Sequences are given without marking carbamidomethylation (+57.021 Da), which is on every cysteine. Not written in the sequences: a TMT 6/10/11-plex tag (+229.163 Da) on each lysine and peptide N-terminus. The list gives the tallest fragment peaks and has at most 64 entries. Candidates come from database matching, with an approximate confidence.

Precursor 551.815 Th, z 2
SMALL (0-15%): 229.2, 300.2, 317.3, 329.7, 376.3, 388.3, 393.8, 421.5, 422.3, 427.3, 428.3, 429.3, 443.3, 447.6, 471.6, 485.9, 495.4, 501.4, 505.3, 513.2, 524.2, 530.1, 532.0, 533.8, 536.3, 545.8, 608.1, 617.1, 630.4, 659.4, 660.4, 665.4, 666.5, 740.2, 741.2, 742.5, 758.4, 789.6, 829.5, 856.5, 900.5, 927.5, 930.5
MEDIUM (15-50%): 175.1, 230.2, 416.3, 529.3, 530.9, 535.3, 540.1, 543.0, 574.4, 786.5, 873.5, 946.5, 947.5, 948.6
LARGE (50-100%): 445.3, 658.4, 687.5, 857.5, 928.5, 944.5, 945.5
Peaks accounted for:
175.1  y1
317.3  y3
445.3  y4
574.4  y5
687.5  y6
416.3  b1
529.3  b2
658.4  b3
786.5  b4
857.5  b5
928.5  b6
229.2  y2-NH3
300.2  y3-NH3
427.3  y4-H2O
388.3  a1
501.4  a2
630.4  a3
829.5  a5
900.5  a6
543.0  precursor-H2O^2+
659.4  b3 13C
Interpretation: WLEQAAR
Confidence in the match: 99%
Elemental formula: C47[13C]4H80N13[15N]O13 | Intensity explained: 52% | Backbone bonds with an ion: 6 of 6 | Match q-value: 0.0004 | Source protein: Kinetochore-associated protein 1 (KNTC1, P50748) | Protein positions: 626-632 | Taxon: Homo sapiens

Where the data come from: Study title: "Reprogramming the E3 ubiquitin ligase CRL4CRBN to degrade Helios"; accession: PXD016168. Derived from Homo sapiens. Urea lysis, reduction/alkylation, methanol/chloroform precipitation, LysC/trypsin digestion, TMT 11-plex labelling, high-pH reversed-phase fractionation into 24 pooled fractions; nanoLC 190 min gradient on Orbitrap Fusion Lumos. Sample conditions: run type: fraction series; strain: Jurkat; material: cells; health: T-cell acute lymphoblastic leukemia cell line; time: 4 hours; tmt channels: vehicle (DMSO) x3, ALV1 1 µM, ALV2 1 µM; fraction: 3. Digest: trypsin. The spectra come from Orbitrap Fusion Lumos, and fragmentation was by CID. Fragments were measured at unit resolution, so match them within 0.5 m/z.